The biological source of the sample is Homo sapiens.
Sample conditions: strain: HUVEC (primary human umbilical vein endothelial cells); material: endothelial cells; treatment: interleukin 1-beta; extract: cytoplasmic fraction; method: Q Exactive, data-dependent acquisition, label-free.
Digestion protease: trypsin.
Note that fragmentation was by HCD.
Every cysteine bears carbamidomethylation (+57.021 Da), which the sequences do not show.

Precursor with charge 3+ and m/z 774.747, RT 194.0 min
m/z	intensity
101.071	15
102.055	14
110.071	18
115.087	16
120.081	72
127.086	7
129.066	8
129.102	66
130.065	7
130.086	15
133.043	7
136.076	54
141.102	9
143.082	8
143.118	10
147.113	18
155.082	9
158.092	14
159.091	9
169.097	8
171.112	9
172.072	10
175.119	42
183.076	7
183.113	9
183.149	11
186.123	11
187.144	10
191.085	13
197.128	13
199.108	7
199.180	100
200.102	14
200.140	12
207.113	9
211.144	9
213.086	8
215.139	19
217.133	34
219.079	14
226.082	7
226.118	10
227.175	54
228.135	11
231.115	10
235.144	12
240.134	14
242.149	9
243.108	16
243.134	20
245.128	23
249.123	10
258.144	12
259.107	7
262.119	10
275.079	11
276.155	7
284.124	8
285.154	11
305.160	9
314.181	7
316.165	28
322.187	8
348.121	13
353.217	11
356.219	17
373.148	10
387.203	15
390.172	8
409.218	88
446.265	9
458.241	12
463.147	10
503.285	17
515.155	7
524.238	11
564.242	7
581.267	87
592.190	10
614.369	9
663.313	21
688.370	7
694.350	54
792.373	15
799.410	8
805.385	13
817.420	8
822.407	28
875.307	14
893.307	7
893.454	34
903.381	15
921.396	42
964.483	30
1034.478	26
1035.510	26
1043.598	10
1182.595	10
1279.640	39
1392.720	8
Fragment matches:
  175.119 y1 +R
  322.187 y2 +F
  409.218 y3 +S
  581.267 y5 +GN[Deamidated]
  694.350 y6 +I
  822.407 y7 +Q
  893.454 y8 +A
  964.483 y9 +A
  1035.510 y10 +A
  1182.595 y11 +F
  1279.640 y12 +P
  1392.720 y13 +L
  227.175 b2 +LL
  356.219 b3 +E
  503.285 b4 +F
  158.092 y1-17
  305.160 y2-17
  564.242 y5-17
  805.385 y7-17
  199.180 a2
  115.087 internal-AA-28
  143.082 internal-AA
  143.118 internal-IG-28
  171.112 internal-IG
  183.149 internal-LP-28
  186.123 internal-GK
  200.102 internal-AQ
  211.144 internal-LP
  215.139 internal-LE-28
  217.133 internal-PF-28
  242.149 internal-QI
  243.108 internal-NQ
  243.134 internal-LE
  245.128 internal-PF
  262.119 internal-FN
  314.181 internal-QGK
  316.165 internal-PFA
  387.203 internal-PFAA
  458.241 internal-PFAAA
  101.071 imm(Q)
  102.055 imm(E)
  120.081 imm(F)
Top candidate: LLEFNQGKLPFAAAQIGN[Deamidated]SFR (very high)
Elemental formula: C107H164N28O30; Calculated monoisotopic mass: 2321.2168 Da; From protein: Glycine--tRNA ligase (GARS1, P41250); Order not shown by the fragments: N5-K8, G17-N18